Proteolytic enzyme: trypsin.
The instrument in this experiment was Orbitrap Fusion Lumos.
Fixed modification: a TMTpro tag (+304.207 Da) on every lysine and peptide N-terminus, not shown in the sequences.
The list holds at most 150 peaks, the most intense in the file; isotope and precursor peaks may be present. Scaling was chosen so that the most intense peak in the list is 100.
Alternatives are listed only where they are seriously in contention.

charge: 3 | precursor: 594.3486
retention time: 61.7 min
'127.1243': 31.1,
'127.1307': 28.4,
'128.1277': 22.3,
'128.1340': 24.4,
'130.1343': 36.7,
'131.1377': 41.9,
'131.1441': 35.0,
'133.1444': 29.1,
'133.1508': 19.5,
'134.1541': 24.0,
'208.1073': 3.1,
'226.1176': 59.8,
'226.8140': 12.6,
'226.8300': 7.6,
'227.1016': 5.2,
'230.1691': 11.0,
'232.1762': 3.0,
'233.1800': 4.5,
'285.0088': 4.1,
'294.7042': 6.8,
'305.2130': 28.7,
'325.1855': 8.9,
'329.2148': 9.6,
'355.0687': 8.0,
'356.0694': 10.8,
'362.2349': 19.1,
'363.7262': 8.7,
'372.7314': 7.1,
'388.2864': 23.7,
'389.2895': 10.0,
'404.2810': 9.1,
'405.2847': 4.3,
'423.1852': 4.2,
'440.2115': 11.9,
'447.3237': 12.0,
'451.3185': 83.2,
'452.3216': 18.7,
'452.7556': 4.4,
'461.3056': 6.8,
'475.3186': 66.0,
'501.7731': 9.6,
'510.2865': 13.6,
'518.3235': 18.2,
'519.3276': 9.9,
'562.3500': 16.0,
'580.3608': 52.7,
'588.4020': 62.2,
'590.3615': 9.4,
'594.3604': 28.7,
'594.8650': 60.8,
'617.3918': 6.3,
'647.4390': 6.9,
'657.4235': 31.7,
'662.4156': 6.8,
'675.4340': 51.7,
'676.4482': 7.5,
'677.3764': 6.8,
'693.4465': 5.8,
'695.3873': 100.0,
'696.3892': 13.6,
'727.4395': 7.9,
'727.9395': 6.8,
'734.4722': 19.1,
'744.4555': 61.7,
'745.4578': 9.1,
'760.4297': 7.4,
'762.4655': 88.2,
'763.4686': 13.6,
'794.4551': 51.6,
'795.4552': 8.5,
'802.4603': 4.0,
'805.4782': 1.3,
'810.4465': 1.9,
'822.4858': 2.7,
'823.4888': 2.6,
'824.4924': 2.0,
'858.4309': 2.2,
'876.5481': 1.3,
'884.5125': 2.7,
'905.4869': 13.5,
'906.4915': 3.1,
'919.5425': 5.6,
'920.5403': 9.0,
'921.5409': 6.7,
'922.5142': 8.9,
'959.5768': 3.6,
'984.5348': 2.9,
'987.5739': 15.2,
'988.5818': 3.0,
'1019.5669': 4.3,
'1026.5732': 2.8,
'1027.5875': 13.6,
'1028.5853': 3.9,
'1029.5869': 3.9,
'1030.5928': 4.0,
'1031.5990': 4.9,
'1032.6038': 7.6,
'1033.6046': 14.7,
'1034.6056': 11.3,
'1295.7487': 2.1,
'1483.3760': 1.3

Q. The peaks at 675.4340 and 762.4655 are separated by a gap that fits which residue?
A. The spacing of 87.0315 matches serine (S), whose residue mass is 87.0320.

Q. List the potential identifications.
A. GILSSPQVDEK (prob. 99%)

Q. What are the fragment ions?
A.
  695.3873 y3
  762.4655 b5
  451.3185 y1
  475.3186 b2
  588.4020 b3
  744.4555 b5-H2O
  226.1176 int(PQ)
  580.3608 y2
  675.4340 b4
  794.4551 y4
  131.1377 reporter ion
  130.1343 reporter ion
  131.1441 reporter ion
  657.4235 b4-H2O
  127.1243 reporter ion
  133.1444 reporter ion
  305.2130 cleaved tag
  127.1307 reporter ion
  128.1340 reporter ion
  134.1541 reporter ion
  128.1277 reporter ion
  133.1508 reporter ion
  734.4722 a5
  362.2349 b1
  452.3216 y1 isotope
  562.3500 y2-H2O
  987.5739 b7
  696.3892 y3 isotope
  510.2865 y6²⁺
  763.4686 b5 isotope
  905.4869 y5-NH3
  447.3237 a2
  440.2115 int(PQVD)
  501.7731 y6-NH3²⁺
  745.4578 b5-H2O isotope
  325.1855 int(PQV)
  922.5142 y5
  795.4552 y4 isotope
  647.4390 a4
  677.3764 y3-H2O
  452.7556 y5-H2O²⁺
  1019.5669 y6
  959.5768 a7
  906.4915 y5-NH3 isotope
  988.5818 b7 isotope

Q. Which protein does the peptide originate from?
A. Putative lipoprotein (Bd2031, Q6MLH9), residues 346 to 356.